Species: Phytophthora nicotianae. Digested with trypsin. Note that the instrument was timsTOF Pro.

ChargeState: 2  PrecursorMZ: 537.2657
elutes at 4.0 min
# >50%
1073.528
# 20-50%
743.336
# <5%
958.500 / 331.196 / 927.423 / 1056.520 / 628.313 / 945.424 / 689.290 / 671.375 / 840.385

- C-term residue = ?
  Lysine (K)

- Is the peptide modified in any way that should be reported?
  No modifications to list.

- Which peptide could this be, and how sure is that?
  #1 DRIDAGDPSK (very high)

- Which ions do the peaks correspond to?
  331.196: y3, 628.313: b6, 743.336: b7, 840.385: b8, 927.423: b9, 958.500: y9, 1073.528: parent

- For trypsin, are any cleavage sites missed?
  The peptide has 1, after R2.